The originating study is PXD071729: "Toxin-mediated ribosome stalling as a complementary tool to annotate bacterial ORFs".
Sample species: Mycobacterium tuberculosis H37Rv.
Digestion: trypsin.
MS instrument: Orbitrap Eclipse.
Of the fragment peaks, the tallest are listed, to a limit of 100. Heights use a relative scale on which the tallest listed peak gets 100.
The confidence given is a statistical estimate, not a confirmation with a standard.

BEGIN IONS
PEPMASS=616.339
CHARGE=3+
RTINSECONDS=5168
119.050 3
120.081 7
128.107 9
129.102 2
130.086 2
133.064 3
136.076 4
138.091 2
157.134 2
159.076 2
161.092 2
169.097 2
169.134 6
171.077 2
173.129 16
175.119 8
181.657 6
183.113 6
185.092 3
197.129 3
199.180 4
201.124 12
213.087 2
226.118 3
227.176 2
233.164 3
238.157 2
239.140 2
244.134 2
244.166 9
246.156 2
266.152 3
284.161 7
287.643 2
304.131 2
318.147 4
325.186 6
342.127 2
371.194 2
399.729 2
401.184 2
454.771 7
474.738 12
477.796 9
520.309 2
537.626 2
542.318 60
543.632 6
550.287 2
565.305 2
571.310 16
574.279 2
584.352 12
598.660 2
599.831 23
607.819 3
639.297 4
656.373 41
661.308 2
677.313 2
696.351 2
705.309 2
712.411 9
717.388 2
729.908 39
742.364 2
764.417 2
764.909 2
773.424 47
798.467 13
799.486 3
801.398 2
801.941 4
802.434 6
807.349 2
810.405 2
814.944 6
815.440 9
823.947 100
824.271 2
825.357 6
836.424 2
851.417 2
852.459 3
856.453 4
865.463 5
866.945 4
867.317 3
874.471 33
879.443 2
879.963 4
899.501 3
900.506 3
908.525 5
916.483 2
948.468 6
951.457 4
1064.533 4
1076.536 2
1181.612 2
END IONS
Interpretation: VTTSFIDERPQLLTAR (prob. 99%)
Cleavages seen: 10 of 15
Taxon: Mycobacterium tuberculosis
Residues whose order the peaks leave open: R9-T14
Assigned peaks: imm(F) at 120.081, a2 at 173.129, y1 at 175.119, b2-H2O at 183.113, int LL-CO at 199.180, b2 at 201.124, int PQ at 226.118, int LL at 227.176, y2 at 246.156, b3-H2O at 284.161, b4-H2O at 371.194, y8++ at 477.796, y9++ at 542.318, y10++ at 599.831, y11++ at 656.373, y12++ at 729.908, y13-H2O++ at 764.417, y13-NH3++ at 764.909, y13++ at 773.424, y14-H2O++ at 814.944, y14-NH3++ at 815.440, y14++ at 823.947, y15-H2O++ at 865.463, y15++ at 874.471